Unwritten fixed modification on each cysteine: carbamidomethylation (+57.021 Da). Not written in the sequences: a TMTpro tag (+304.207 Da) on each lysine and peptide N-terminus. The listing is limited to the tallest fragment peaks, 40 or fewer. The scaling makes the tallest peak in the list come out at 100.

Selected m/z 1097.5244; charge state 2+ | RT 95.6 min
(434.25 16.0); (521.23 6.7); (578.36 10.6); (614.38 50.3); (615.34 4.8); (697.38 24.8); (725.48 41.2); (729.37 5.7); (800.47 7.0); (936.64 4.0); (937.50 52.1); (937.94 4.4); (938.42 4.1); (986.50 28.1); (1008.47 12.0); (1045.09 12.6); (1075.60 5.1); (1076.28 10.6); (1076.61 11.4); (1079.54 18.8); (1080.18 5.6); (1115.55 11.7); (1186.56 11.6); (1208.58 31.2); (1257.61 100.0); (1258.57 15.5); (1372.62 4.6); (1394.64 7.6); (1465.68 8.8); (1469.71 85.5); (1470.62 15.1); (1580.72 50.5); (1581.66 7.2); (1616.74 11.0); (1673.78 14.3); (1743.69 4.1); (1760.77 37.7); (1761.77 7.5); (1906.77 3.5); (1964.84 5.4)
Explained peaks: y4 = 614.38, y5 +D = 729.37, y6 +A = 800.47, y7 +W = 986.50, y8 +E = 1115.55, y9 +A = 1186.56, y10 +A = 1257.61, y11 +D = 1372.62, y12 +P = 1469.71, y13 +F = 1616.74, y14 +G = 1673.78, y15 +S = 1760.77, b1 +E = 434.25, b2 +S = 521.23, b3 +G = 578.36, b4 +F = 725.48, b6 +PD = 937.50, b7 +A = 1008.47, b8 +A = 1079.54, b9 +E = 1208.58, b10 +W = 1394.64, b11 +A = 1465.68, b12 +D = 1580.72, b14 +YY = 1906.77, a4 = 697.38, y4 iso1 = 615.34, y10 iso1 = 1258.57, y12 iso1 = 1470.62, b12 iso1 = 1581.66, y15 iso1 = 1761.77
Candidate: ESGFPDAAEWADYYLR - 99%
PTMs: only the fixed ones
Theoretical neutral mass: 2193.0339 Da
Error: +0.1 ppm
Matched intensity: 91%
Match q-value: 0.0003
Source protein: Metallophosphoesterase (KY5_3643, A0A291QAE4)
Residues the ladder does not order: L15-R16

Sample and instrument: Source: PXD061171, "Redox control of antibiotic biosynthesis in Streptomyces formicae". Species: Streptomyces formicae. Experimental condition: material: whole-cell biomass; medium: SFM agar; time: 5 days growth. The enzyme used for digestion was trypsin. Fragmentation was carried out by CID, with Orbitrap Eclipse as the instrument. Fragment tolerance: 0.5 m/z.